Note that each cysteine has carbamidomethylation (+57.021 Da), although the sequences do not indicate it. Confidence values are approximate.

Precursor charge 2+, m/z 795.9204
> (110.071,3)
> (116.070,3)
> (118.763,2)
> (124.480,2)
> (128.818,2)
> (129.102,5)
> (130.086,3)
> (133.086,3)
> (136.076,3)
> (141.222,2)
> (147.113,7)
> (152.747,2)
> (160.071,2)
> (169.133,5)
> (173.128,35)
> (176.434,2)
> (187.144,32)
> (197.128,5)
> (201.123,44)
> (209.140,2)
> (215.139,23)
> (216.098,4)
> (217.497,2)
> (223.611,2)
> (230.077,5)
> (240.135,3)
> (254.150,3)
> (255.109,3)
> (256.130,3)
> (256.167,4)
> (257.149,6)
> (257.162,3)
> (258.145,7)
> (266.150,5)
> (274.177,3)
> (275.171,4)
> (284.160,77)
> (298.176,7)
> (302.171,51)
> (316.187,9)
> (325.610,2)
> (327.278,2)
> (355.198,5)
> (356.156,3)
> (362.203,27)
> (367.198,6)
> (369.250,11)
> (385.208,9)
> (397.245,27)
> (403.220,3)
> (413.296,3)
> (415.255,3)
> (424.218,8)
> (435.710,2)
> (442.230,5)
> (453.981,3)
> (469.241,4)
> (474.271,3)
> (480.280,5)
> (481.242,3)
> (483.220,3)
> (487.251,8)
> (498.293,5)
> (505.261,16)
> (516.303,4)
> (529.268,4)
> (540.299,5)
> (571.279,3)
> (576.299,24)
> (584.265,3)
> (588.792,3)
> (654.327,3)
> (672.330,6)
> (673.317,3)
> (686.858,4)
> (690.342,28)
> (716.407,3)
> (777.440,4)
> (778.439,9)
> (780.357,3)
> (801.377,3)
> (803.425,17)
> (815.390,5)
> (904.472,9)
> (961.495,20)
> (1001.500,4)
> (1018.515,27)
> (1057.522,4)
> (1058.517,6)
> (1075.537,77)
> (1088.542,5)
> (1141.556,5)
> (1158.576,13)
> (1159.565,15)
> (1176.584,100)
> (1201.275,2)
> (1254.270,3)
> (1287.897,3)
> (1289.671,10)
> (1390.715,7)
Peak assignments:
y1 +K: 147.113
y2 +Q: 275.171
y3 +S: 362.203
y4 +E(me): 505.261
y5 +A: 576.299
y6 +N: 690.342
y7 +L: 803.425
y8 +T: 904.472
y9 +G: 961.495
y10 +G: 1018.515
y11 +G: 1075.537
y12 +T: 1176.584
y12++: 588.792
y13 +I: 1289.671
y14 +T: 1390.715
b2 +SL: 201.123
b3 +T: 302.171
b4 +I: 415.255
b5 +T: 516.303
y1-H2O: 129.102
y1-NH3: 130.086
y2-H2O: 257.162
y2-NH3: 258.145
y4-H2O: 487.251
y6-H2O: 672.330
y6-NH3: 673.317
y11-H2O: 1057.522
y11-NH3: 1058.517
y11-H2O++: 529.268
y12-H2O: 1158.576
y12-NH3: 1159.565
y14-H2O++: 686.858
b3-H2O: 284.160
b4-H2O: 397.245
b5-H2O: 498.293
a2: 173.128
a3: 274.177
int LT-CO: 187.144
int LT-H2O: 197.128
int LT: 215.139
int SQ: 216.098
int TIT-H2O: 298.176
int TIT: 316.187
int LNAE(me): 442.230
Possible sequences:
#1 SLTITGGGTLNAE(me)SQK (confidence 0.90)
Chemical formula: C66H115N19O26
Calculated mass: 1589.8261 Da
Explained intensity: 79%
Precursor neutral mass: 1589.826 Da
Order taken from the database: S1-L2

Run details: This sample is of Prevotella intermedia ATCC 25611 = DSM 20706 origin. Experimental condition: strain: ATCC 25611. Cleaved with trypsin. Analysis was carried out on Orbitrap Fusion Lumos.